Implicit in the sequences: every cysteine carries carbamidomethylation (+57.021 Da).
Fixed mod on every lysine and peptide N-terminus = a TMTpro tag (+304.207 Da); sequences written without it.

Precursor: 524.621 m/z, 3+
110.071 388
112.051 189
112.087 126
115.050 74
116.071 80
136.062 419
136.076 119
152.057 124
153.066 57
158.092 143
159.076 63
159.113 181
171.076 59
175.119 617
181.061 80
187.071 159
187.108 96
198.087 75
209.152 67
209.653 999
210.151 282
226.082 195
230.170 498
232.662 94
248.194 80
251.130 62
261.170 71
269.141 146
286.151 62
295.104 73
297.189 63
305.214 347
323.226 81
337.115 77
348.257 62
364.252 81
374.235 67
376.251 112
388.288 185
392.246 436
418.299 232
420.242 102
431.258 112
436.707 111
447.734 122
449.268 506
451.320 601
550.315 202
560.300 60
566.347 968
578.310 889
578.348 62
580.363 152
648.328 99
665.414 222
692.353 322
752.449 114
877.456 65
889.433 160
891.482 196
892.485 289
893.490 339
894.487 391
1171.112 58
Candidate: SGENQSVDK
Est. probability: 0.99
Monoisotopic mass: 1570.8448 Da; Matched intensity: 37%; Species: Homo sapiens; Precursor neutral mass: 1570.841 Da; Order not fixed by the main ion series: none
Peak assignments: {"cleaved tag": 305.214, "a1": 364.252, "b1": 392.246, "b2-H2O": 431.258, "b2": 449.268, "y1": 451.320, "a3": 550.315, "b3-H2O": 560.300, "y2": 566.347, "b3": 578.310, "y3": 665.414, "b4": 692.353, "y4": 752.449, "b6-H2O": 889.433}

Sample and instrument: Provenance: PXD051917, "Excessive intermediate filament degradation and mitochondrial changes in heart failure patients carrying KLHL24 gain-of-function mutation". Origin (species): Homo sapiens. Digestion protease: trypsin. Mass spectrometer Orbitrap Exploris 480, fragmentation HCD.